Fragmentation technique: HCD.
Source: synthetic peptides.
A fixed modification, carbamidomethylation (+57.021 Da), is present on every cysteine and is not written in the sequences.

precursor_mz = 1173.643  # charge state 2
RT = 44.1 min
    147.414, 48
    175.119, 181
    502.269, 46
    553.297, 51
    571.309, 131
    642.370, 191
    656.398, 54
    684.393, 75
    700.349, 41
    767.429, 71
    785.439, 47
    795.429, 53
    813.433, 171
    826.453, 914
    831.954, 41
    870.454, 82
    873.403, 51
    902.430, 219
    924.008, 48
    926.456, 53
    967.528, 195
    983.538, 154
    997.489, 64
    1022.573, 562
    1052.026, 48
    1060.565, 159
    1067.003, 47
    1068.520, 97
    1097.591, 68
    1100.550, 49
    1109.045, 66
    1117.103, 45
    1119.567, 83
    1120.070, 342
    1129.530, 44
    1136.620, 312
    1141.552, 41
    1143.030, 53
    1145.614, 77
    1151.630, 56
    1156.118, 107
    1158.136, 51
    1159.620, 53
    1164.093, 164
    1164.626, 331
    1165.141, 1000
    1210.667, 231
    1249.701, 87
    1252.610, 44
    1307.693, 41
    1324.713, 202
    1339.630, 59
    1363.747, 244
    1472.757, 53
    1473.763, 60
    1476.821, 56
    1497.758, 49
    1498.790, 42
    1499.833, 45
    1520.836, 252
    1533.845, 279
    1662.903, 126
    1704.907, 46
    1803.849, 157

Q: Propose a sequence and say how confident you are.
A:
1) LLGESALEGINLNPVPSPNQKR [99%]

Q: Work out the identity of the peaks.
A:
175.119 → y1
553.297 → b6-H2O
571.309 → b6
642.370 → y5
656.398 → a7
684.393 → b7
767.429 → y14^2
785.439 → a8
795.429 → b8-H2O
813.433 → b8
826.453 → y7
831.954 → y15^2
870.454 → b9
924.008 → y17^2
967.528 → y18^2
983.538 → b10
1022.573 → y9
1060.565 → y20^2
1097.591 → b11
1117.103 → y21^2
1136.620 → y10
1164.626 → precursor-H2O^2
1165.141 → precursor-NH3^2
1210.667 → b12
1249.701 → y11
1307.693 → b13-NH3
1324.713 → b13
1363.747 → y12
1476.821 → y13
1520.836 → b15
1533.845 → y14
1662.903 → y15
1704.907 → b17

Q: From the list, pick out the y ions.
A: y1, y5, y7, y9, y10, y11, y12, y13, y14, y15, y17, y18, y20 and y21.

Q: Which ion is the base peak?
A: It is precursor-NH3^2 at m/z 1165.141: the whole peptide after loss of ammonia.